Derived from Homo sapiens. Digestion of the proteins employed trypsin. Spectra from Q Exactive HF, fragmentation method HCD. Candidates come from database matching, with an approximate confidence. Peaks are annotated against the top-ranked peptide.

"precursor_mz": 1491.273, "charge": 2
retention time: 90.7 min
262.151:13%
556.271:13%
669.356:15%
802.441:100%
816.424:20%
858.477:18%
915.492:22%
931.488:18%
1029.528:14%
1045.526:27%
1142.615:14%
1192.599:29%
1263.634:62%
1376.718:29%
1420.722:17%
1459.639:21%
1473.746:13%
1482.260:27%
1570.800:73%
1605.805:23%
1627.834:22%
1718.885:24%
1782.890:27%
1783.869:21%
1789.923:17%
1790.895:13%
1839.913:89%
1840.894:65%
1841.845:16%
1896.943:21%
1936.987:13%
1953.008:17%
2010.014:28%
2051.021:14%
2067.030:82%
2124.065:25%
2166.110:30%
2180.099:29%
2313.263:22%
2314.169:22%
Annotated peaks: y8 802.441; y18 1839.913; y21 2067.030; y15 1570.800; y12 1263.634; y22 2166.110; y11 1192.599; b22 2180.099; y13 1376.718; y20 2010.014; y10 1045.526; p-H2O²⁺ 1482.260; y17 1782.890; b18 1718.885; b17 1605.805; b9 915.492; b8 816.424; y9 931.488; y19 1953.008; b19 1789.923; b7 669.356; b11 1029.528; b21 2051.021; b12 1142.615; b20 1936.987; y2 262.151; b6 556.271
Candidate peptides: {"AAGGIE[Carbamidomethyl]LFVGGIGPDGHIAFNEPGSSLVSR": "likely, 65%"}